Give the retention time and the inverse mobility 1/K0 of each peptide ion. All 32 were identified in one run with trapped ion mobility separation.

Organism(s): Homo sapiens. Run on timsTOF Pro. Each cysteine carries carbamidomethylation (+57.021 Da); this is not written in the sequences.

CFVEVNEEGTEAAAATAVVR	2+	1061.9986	63.3	1.209
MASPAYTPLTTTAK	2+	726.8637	45.1	1.023
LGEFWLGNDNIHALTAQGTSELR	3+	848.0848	79.9	0.987
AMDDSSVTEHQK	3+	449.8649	17.0	0.758
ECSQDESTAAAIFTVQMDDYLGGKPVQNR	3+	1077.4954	82.7	1.089
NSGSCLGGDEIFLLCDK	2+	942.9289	73.9	1.157
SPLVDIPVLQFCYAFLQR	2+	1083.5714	106.9	1.234
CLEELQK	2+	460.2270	26.2	0.832
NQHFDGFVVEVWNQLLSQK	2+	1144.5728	101.4	1.250
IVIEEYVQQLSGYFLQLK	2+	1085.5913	109.3	1.304
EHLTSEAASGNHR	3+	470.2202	4.6	0.810
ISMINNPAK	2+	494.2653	32.7	0.836
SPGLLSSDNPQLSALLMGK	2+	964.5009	86.1	1.172
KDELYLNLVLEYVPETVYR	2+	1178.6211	100.5	1.304
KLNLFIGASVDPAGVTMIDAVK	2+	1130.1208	86.9	1.282
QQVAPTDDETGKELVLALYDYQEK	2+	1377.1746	77.3	1.347
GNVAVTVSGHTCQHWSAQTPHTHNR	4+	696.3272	27.5	0.937
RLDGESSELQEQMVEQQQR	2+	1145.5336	41.9	1.220
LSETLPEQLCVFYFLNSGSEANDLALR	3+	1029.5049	105.0	1.089
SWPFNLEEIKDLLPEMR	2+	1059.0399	104.7	1.277
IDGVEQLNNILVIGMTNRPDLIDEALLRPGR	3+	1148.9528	102.4	1.183
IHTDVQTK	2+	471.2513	4.0	0.817
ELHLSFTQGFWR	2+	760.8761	74.2	1.038
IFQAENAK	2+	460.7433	21.0	0.807
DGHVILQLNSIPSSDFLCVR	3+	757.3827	86.6	0.938
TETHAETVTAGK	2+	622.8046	11.3	0.920
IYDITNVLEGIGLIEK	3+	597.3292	104.6	0.875
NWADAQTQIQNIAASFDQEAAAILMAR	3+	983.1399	112.5	1.157
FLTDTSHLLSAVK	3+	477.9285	61.9	0.848
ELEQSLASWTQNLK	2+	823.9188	73.5	1.087
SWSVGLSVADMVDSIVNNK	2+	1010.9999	105.0	1.197
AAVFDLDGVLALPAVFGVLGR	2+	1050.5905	113.4	1.234